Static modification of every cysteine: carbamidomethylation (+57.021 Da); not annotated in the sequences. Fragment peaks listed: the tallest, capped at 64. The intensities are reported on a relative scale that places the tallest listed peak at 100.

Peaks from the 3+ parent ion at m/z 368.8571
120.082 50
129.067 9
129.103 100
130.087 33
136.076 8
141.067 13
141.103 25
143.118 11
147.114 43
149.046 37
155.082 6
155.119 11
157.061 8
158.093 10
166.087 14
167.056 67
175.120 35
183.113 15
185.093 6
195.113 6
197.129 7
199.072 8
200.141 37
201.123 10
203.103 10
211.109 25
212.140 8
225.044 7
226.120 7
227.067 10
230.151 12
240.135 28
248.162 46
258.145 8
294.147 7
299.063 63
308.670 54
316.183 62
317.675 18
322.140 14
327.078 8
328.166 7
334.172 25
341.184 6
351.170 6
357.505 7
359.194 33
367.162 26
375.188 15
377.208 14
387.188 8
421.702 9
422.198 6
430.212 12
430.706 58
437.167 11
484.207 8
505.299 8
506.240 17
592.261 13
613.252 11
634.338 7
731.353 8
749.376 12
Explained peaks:
147.114,y1
248.162,y2
377.208,y3
505.299,y4
634.338,y5
317.675,y5 2+
749.376,y6
375.188,y6 2+
129.103,y1-H2O
130.087,y1-NH3
230.151,y2-H2O
359.194,y3-H2O
308.670,y5-H2O 2+
731.353,y6-H2O
430.212,y7-H2O 2+
430.706,y7-NH3 2+
211.109,b2-NH3
200.141,a2
387.188,internal EKE
Assignment: NLQDEKETK
ID confidence: 99%
Modifications: none
Elemental formula: C45H77N13O19
Share of listed intensity explained: 42%
Backbone bonds with an ion: 6 of 8
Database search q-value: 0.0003
Observed mass: 1103.549 Da

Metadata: Sampled organism(s): Arabidopsis thaliana. Experimental condition: strain: Col-0; genotype: wild type; material: seedlings (cotyledons); treatment: none (no lincomycin); time: 6 days after sowing; extract: soluble protein fraction. Digested with trypsin. Acquired on Q Exactive.